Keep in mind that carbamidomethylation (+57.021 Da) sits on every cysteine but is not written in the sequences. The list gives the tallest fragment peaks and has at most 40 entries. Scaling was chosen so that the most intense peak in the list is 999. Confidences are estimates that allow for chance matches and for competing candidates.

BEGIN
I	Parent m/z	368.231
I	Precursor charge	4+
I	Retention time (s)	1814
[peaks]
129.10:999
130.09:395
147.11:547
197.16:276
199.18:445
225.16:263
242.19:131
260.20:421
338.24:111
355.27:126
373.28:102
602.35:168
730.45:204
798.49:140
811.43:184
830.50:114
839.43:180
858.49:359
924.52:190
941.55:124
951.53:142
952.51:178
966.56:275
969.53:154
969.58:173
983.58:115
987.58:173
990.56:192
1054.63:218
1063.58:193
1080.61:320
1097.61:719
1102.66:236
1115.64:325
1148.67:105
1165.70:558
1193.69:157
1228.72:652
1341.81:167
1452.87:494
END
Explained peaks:
y1 +K	147.11
y2 +L	260.20
y3 +L	373.28
y5 +DN	602.35
y6 +K	730.45
y8 +EK	987.58
y9 +Q	1115.64
y10 +I	1228.72
y11 +L	1341.81
b2 +KL	242.19
b3 +I	355.27
b8	983.58
y1-H2O	129.10
y1-NH3	130.09
y8-H2O	969.58
b2-NH3	225.16
b3-NH3	338.24
b8-NH3	966.56
b9-NH3	1080.61
b10-NH3	1193.69
Hits:
* KLIQEKKDNLLK | confident
Modifications: none
Calculated monoisotopic mass: 1468.8977 Da
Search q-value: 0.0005
Protein match: Kinetochore protein Spc25 (SPC25, Q9HBM1)
Organism: Homo sapiens
Precursor neutral mass: 1468.895 Da
Order not shown by the fragments: E5-K6

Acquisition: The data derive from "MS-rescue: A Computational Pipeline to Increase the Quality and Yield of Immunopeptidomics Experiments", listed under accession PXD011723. The specimen is from Homo sapiens. The peptides were measured without protease digestion. Data acquired on Orbitrap Fusion Lumos.